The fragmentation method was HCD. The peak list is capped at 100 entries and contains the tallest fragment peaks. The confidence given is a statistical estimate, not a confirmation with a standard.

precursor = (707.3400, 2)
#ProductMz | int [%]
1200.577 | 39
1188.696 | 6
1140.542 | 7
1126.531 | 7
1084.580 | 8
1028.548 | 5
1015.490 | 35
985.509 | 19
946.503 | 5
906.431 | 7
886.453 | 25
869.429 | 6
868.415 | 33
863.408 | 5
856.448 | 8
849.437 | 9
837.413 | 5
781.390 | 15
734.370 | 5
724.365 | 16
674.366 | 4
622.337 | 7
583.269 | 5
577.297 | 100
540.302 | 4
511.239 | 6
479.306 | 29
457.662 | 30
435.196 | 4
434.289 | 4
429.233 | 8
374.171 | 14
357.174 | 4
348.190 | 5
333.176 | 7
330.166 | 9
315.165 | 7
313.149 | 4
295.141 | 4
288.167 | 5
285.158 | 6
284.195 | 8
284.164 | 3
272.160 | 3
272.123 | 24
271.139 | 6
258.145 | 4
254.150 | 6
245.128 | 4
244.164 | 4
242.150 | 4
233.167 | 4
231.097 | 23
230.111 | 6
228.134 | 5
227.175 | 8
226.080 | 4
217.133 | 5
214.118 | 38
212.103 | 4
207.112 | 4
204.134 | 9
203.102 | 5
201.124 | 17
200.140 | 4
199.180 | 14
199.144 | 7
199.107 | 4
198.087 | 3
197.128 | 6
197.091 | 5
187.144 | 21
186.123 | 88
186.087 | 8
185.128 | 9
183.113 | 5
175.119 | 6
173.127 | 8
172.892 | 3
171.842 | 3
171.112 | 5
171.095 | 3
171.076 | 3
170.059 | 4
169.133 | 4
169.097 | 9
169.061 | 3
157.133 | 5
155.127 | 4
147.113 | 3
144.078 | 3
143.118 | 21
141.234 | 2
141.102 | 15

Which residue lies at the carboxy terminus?
Glycine, i.e. G.

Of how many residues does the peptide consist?
Residue count: 13.

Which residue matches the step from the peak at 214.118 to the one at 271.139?
The step is 57.021; glycine (G) has residue mass 57.021 and matches it.

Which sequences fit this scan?
* NVGQFSGFPFEKG | 99%

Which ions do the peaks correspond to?
y2 +KG at 204.134, y3 +E at 333.176, y5 +PF at 577.297, y6 +F at 724.365, y7 +G at 781.390, y8 +S at 868.415, y9 +F at 1015.490, y11 +GQ at 1200.577, b2 +NV at 214.118, b3 +G at 271.139, y3-H2O at 315.165, b2-NH3 at 197.091, a2 at 186.123, internal GQ at 186.087, internal FP-CO at 217.133, internal FP at 245.128, internal EK at 258.145, internal VGQ at 285.158, internal PFE at 374.171

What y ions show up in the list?
y2, y3, y5, y6, y7, y8, y9 and y11.

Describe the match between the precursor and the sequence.
The mass error is -5.0 ppm, as the calculated m/z is 707.3435.

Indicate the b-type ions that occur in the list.
b2 and b3.

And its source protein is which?
Protein DEK (DEK, P35659), residues 126 to 138.